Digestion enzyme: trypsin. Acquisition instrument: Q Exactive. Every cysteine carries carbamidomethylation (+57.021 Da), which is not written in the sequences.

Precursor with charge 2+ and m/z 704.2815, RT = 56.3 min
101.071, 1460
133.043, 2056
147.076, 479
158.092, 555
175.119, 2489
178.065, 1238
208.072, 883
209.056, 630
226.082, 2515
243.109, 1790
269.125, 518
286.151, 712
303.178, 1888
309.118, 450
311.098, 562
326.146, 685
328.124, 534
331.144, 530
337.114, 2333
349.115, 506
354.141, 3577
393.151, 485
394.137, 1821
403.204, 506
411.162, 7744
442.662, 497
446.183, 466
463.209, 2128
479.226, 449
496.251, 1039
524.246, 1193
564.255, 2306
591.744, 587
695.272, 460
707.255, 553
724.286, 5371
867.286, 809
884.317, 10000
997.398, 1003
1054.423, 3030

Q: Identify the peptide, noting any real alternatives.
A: (-17.03)-QNQGLCCTCQR
ID confidence: almost certain, 99%

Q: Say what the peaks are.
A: 175.119 [y1+ +R] | 303.178 [y2+ +Q] | 463.209 [y3+ +C] | 564.255 [y4+ +T] | 724.286 [y5+ +C] | 884.317 [y6+ +C] | 442.662 [y6++] | 997.398 [y7+ +L] | 1054.423 [y8+ +G] | 591.744 [y9++ +Q] | 226.082 [b2+ +(-17.03)-QN] | 354.141 [b3+ +Q] | 411.162 [b4+ +G] | 524.246 [b5+ +L] | 158.092 [y1-NH3+] | 286.151 [y2-NH3+] | 446.183 [y3-NH3+] | 707.255 [y5-NH3+] | 867.286 [y6-NH3+] | 208.072 [b2-H2O+] | 209.056 [b2-NH3+] | 337.114 [b3-NH3+] | 393.151 [b4-H2O+] | 394.137 [b4-NH3+] | 326.146 [a3+] | 496.251 [a5+] | 695.272 [parent-H2O++] | 243.109 [int. NQ] | 331.144 [int. GLC] | 101.071 [Q immonium] | 133.043 [C(cam) immonium]

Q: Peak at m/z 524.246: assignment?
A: The peak at m/z 524.246 belongs to b5+, i.e. the first 5 residues (QNQGL), charge 1+.

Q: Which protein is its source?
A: Bm7894 (bma-col-137, A0A0K0JU33), residues 100 to 110; the same sequence is also encoded elsewhere (other genes: 1).